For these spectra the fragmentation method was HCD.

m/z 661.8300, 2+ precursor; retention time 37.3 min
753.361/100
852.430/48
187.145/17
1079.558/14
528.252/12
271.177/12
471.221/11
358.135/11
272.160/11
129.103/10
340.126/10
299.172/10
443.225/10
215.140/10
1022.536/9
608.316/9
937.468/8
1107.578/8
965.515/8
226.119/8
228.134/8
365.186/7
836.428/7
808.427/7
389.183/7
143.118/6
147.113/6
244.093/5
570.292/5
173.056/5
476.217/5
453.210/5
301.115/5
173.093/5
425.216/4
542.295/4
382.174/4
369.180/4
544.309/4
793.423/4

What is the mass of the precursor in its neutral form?
1321.645 Da, obtained as 2 × (m/z − 1.00728).

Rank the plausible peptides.
GDAGGIVPQYSMK
Posterior probability: 90%

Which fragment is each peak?
147.113 y1 | 365.186 y3 | 528.252 y4 | 753.361 y6 | 852.430 y7 | 965.515 y8 | 1022.536 y9 | 1079.558 y10 | 173.056 b2 | 244.093 b3 | 301.115 b4 | 358.135 b5 | 471.221 b6 | 570.292 b7 | 129.103 y1-H2O | 340.126 b5-H2O | 453.210 b6-H2O | 443.225 a6 | 542.295 a7 | 226.119 internal PQ | 228.134 internal GGI | 299.172 internal AGGI | 389.183 internal PQY | 476.217 internal PQYS